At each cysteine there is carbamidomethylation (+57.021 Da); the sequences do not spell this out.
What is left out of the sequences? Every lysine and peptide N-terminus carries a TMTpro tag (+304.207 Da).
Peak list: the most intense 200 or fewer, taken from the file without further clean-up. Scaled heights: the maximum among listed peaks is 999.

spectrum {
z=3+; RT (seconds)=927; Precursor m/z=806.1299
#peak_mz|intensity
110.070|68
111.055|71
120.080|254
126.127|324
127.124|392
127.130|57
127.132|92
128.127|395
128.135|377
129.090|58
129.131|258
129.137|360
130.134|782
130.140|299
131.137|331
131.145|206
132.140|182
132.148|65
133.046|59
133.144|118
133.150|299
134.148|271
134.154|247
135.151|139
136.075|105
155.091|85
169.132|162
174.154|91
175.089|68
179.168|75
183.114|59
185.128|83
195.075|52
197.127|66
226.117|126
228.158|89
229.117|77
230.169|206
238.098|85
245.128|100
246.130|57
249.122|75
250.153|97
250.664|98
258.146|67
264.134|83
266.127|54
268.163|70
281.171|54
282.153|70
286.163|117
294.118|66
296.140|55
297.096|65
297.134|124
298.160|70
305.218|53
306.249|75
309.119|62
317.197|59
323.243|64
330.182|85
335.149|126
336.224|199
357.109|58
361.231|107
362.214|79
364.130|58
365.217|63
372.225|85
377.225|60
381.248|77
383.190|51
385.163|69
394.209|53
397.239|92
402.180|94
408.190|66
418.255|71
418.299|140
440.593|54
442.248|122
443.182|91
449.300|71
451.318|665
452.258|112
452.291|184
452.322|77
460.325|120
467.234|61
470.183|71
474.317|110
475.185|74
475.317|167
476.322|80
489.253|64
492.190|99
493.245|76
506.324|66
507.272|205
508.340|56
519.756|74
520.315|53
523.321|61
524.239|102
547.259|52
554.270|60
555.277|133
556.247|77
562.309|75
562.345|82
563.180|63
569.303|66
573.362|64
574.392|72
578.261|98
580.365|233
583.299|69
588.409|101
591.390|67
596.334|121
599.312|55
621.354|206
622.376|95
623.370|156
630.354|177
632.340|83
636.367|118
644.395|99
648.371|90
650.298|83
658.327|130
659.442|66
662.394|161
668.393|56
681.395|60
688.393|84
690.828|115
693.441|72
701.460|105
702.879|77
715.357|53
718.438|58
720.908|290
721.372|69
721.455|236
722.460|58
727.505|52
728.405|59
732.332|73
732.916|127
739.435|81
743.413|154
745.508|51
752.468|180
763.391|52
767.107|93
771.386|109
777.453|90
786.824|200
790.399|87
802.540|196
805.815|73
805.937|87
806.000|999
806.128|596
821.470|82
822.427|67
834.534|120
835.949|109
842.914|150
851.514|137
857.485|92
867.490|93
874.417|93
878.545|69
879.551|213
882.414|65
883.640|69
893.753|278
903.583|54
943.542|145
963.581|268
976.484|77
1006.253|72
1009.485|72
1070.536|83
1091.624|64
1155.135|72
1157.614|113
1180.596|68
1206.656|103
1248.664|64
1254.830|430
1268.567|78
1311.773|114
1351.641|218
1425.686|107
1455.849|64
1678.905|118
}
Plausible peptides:
  AVVFLEPQWYSVLEK - high, 99%
Modifications: only the fixed ones | Chemical formula: C104[13C]14H180N20[15N]4O29 | Precursor error: -0.8 ppm | Bonds covered: 9 of 14 | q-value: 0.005 | Taxon: Homo sapiens | Residues the ladder does not order: A1-V2, P7-Y10, S11-V12
Fragment matches:
- reporter ion, 130.134
- y1, 451.318
- parent+++, 806.128
- reporter ion, 128.127
- reporter ion, 127.124
- reporter ion, 128.135
- reporter ion, 129.137
- reporter ion, 131.137
- reporter ion, 126.127
- reporter ion, 130.140
- reporter ion, 133.150
- reporter ion, 134.148
- b6, 963.581
- reporter ion, 129.131
- imm F, 120.080
- reporter ion, 134.154
- b4, 721.455
- y2, 580.365
- y5, 879.551
- reporter ion, 131.145
- reporter ion, 132.140
- b2, 475.317
- reporter ion, 135.151
- b5, 834.534
- reporter ion, 133.144
- y11-NH3, 1678.905
- imm Y, 136.075
- reporter ion, 127.132
- y2-H2O, 562.345
- b2 isotope, 476.322
- y1 isotope, 452.322
- b3, 574.392
- y3, 693.441
- reporter ion, 132.148
- b4 isotope, 722.460
- reporter ion, 127.130

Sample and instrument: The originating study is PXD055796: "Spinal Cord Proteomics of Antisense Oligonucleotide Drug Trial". The sample comes from Homo sapiens. Experimental condition: run type: fraction series; material: spinal cord tissue; extract: high-pH reversed-phase peptide fraction; fraction: 25. Peptides were produced with trypsin as the protease. Fragment spectra were generated by HCD and measured on Orbitrap Astral.